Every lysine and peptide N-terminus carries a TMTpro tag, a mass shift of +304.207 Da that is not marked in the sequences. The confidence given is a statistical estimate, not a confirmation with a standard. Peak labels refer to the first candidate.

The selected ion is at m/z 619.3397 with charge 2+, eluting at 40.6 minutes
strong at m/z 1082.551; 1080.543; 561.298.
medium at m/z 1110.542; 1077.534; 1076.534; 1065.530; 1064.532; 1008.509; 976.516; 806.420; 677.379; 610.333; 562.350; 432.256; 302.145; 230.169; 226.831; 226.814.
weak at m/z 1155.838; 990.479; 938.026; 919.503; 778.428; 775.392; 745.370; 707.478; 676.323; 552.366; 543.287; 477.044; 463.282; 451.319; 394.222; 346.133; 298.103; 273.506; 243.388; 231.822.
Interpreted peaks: 302.15 (y3-17), 432.26 (y4), 463.28 (b2), 543.29 (y5-18), 561.30 (y5), 562.35 (b3), 610.33 (precursor-18^2), 676.32 (y6), 677.38 (b4), 775.39 (y7), 778.43 (a5), 806.42 (b5), 919.50 (b6), 976.52 (b7)
Assignment: GTVDELGSR, probability 99%
Modifications: only the fixed ones | Molecular formula: C45[13C]7H89N13[15N]2O19 | Monoisotopic mass: 1236.6635 Da | Precursor error: +1.1 ppm | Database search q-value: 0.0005 | Species: Bdellovibrio bacteriovorus | Observed mass: 1236.665 Da

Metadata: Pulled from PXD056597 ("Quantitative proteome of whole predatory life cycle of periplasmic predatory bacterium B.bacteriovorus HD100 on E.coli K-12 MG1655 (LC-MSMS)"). Sample organism: Bdellovibrio bacteriovorus HD100. The sample: strain: HD100 and K-12 MG1655; material: cell pellet; genotype: wild type; medium: Ca/HEPES buffer. Digestion of the proteins employed trypsin. Instrument used: Orbitrap Fusion Lumos.